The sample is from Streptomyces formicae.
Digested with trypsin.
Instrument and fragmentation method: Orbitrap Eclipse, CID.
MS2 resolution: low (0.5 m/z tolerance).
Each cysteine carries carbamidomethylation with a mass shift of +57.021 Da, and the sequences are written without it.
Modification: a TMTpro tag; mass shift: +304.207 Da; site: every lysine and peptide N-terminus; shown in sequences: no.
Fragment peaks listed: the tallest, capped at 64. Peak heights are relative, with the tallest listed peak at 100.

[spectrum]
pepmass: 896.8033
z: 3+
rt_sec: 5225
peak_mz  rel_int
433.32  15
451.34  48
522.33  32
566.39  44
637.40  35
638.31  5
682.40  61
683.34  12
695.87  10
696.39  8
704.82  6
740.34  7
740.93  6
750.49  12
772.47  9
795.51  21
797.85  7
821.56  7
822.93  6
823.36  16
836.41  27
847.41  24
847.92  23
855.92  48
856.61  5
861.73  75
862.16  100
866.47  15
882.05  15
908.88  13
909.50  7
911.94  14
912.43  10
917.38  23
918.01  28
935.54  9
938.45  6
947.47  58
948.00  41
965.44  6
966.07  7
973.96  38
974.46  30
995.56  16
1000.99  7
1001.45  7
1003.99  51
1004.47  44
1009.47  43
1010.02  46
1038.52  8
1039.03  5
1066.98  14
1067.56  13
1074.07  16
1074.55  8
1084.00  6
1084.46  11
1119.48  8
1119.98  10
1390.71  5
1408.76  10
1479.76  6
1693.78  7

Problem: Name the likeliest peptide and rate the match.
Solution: QPEIYGSDTLADVEALCAK
How sure: 99%

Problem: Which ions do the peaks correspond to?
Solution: b1 at 433.32, y1 at 451.34, y2 at 522.33, y3 at 682.40, y3 M+1 at 683.34, b10-H2O²⁺ at 695.87, b10²⁺ at 704.82, b11²⁺ at 740.34, b4 at 772.47, y4 at 795.51, b12²⁺ at 797.85, b13²⁺ at 847.41, y5 at 866.47, b14²⁺ at 911.94, b5 at 935.54, b15-H2O²⁺ at 938.45, b15²⁺ at 947.47, b6-H2O at 974.46, y6 at 995.56, b16²⁺ at 1003.99, b17²⁺ at 1084.46, b18²⁺ at 1119.48, b10-H2O at 1390.71, b10 at 1408.76, b11 at 1479.76, b13 at 1693.78

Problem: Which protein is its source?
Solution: 3-dehydroquinate dehydratase (aroQ, A0A291Q5C3), residues 25 to 43.

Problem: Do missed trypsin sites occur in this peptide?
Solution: None were missed.